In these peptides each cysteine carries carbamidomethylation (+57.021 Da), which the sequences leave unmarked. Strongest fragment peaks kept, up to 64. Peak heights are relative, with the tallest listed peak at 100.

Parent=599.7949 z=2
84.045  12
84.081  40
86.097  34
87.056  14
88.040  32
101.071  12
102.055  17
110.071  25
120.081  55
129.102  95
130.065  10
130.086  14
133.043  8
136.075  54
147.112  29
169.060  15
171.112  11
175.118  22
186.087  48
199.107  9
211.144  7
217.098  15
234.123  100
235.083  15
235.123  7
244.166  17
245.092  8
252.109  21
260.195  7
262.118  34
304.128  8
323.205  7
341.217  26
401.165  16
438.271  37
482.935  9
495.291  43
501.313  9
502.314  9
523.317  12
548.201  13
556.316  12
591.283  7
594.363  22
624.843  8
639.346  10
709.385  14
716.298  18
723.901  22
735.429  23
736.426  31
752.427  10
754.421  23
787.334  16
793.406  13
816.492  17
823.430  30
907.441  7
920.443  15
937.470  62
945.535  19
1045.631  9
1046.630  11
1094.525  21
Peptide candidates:
#1 NFNNDVGPPPK (almost certain)
Modified residues: none | Chemical formula: C53H79N15O17 | Share of listed intensity explained: 50% | Backbone bonds with an ion: 9 of 10 | Precursor neutral mass: 1197.575 Da
Peak identities: 84.081 is imm K-17 | 87.056 is a1 | 88.040 is imm D | 120.081 is imm F | 129.102 is y1-18 | 130.086 is y1-17 | 147.112 is y1 | 234.123 is a2 | 244.166 is y2 | 245.092 is b2-17 | 262.118 is b2 | 323.205 is y3-18 | 341.217 is y3 | 438.271 is y4 | 495.291 is y5 | 591.283 is precursor-17^2 | 594.363 is y6 | 709.385 is y7 | 823.430 is y8 | 920.443 is y9-17 | 937.470 is y9

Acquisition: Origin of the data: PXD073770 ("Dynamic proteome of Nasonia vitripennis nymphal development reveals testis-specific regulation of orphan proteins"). The sample originates from Nasonia vitripennis. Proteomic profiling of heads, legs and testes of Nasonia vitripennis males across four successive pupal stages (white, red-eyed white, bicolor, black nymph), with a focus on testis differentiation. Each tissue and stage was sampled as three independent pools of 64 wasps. Digestion of the proteins employed trypsin. Acquisition instrument: Q Exactive HF.